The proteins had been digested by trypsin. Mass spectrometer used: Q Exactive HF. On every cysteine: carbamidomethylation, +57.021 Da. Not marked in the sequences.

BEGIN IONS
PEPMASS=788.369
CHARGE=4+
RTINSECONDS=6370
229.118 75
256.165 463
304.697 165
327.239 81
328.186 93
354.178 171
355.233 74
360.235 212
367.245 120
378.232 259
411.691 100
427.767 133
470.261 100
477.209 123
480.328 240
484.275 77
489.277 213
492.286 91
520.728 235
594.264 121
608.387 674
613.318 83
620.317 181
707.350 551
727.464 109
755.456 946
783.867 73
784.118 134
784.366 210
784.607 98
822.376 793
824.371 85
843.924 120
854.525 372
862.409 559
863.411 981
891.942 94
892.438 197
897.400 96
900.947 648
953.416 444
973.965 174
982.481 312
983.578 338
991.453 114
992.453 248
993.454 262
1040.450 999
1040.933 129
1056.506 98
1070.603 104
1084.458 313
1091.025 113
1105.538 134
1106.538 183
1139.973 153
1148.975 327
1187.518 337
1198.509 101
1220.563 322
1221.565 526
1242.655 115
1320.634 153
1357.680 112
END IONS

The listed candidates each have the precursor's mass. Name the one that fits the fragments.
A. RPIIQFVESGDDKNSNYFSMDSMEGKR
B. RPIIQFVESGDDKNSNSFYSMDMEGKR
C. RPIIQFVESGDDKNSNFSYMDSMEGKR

The answer is A. b and y ions matched in the spectrum: 33 for A, 25 for B and 29 for C.

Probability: 0.99
Assigned peaks: 360.235 is y3 +GKR, 489.277 is y4 +E, 620.317 is y5 +M, 707.350 is y6 +S, 354.178 is y6^2, 822.376 is y7 +D, 411.691 is y7^2, 953.416 is y8 +M, 477.209 is y8^2, 1040.450 is y9 +S, 520.728 is y9^2, 1187.518 is y10 +F, 594.264 is y10^2, 897.400 is y15^2, 1040.933 is y18^2 +GDD, 1084.458 is y19^2 +S, 1148.975 is y20^2 +E, 1198.509 is y21^2 +V, 367.245 is b3 +RPI, 480.328 is b4 +I, 608.387 is b5 +Q, 304.697 is b5^2, 755.456 is b6 +F, 378.232 is b6^2, 854.525 is b7 +V, 427.767 is b7^2, 492.286 is b8^2 +E, 1070.603 is b9 +S, 1242.655 is b11 +GD, 1357.680 is b12 +D, 843.924 is b15^2 +KNS, 900.947 is b16^2 +N, 982.481 is b17^2 +Y, 1139.973 is y20-18^2, 613.318 is b11-17^2, 891.942 is b16-18^2, 892.438 is b16-17^2, 973.965 is b17-17^2, 1091.025 is b19-17^2, 727.464 is a6, 783.867 is precursor-18^4, 784.118 is precursor-17^4, 229.118 is int VE, 355.233 is int IIQ, 784.366 is precursor-17^4 isotope